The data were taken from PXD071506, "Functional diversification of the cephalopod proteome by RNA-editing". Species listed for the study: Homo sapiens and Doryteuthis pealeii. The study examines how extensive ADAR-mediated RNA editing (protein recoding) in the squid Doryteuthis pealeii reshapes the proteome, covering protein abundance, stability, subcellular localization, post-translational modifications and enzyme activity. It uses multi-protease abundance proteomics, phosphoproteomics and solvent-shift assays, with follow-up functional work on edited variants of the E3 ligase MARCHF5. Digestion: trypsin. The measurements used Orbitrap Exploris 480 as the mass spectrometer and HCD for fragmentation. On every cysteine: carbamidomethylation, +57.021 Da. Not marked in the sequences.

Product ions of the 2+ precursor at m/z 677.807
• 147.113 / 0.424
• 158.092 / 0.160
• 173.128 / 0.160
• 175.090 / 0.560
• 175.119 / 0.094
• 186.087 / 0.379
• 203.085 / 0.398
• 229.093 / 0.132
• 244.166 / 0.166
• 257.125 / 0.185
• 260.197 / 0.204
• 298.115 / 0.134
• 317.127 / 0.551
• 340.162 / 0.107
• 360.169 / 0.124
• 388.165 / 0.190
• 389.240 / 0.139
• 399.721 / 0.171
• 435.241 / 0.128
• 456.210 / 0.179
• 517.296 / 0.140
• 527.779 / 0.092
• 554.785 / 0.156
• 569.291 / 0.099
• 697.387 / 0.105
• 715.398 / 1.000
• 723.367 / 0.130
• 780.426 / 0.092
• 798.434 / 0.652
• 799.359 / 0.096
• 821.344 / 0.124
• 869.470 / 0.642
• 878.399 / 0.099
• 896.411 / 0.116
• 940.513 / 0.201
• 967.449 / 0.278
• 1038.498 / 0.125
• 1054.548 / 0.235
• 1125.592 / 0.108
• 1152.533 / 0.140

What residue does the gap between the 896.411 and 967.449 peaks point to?
Gap of 71.038 observed, consistent with residue mass 71.037 for alanine (A).

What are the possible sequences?
MANAAT[Phospho]PTQEIK
Estimated probability: 99%
Other candidates: none found

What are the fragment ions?
715.398 -> y6, 798.434 -> y7-H3PO4, 869.470 -> y8-H3PO4, 175.090 -> a2, 317.127 -> b3, 147.113 -> y1, 203.085 -> b2, 186.087 -> internal AN, 967.449 -> y8, 1054.548 -> y10-H3PO4, 260.197 -> y2, 940.513 -> y9-H3PO4, 388.165 -> b4, 257.125 -> internal ANA, 456.210 -> internal PTQE, 399.721 -> y7-H3PO4^2, 158.092 -> internal AN-CO, 517.296 -> y4, 1152.533 -> y10, 389.240 -> y3, 435.241 -> y8-H3PO4^2, 360.169 -> a4, 896.411 -> y7, 1125.592 -> y11-H3PO4, 697.387 -> y6-H2O, 569.291 -> internal PTQEI, 878.399 -> y7-H2O, 527.779 -> y10-H3PO4^2

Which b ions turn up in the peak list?
b2, b3 and b4.